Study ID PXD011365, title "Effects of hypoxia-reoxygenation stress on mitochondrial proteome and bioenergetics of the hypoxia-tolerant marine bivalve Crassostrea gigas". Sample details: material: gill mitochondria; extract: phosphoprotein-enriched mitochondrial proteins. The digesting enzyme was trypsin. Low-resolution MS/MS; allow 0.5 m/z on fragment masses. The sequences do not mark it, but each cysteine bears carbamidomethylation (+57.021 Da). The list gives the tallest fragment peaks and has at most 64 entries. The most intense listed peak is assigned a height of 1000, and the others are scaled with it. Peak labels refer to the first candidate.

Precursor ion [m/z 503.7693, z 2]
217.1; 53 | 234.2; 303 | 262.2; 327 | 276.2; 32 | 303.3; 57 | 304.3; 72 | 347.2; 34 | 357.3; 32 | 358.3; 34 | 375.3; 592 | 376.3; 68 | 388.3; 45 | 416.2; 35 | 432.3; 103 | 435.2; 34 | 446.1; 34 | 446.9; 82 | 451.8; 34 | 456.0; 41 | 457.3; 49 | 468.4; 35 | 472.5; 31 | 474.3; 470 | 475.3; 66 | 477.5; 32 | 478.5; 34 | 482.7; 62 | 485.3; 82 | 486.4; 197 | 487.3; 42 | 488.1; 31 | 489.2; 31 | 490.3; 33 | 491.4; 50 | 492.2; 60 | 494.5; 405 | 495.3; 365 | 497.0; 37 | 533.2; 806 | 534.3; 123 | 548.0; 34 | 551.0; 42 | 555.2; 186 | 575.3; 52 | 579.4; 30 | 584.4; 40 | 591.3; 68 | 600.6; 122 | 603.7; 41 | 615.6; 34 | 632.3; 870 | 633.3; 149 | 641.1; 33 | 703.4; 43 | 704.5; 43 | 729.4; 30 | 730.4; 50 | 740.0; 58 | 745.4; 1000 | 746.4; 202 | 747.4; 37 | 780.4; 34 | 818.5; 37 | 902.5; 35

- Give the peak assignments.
  y6 745.4
y5 632.3
y4 533.2
b3 375.3
b4 474.3
prec-H2O++ 494.5
b2 262.2
a2 234.2
y6 13C 746.4
y5 13C 633.3
y4 13C 534.3
y3 432.3
y7++ 446.9
y2 304.3
b3 13C 376.3
b4 13C 475.3
b5 575.3
b4-NH3 457.3
b6 703.4
a3 347.2

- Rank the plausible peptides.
  NFLVTQER
Estimated confidence: 99%

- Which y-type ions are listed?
  y2, y3, y4, y5, y6 and y7.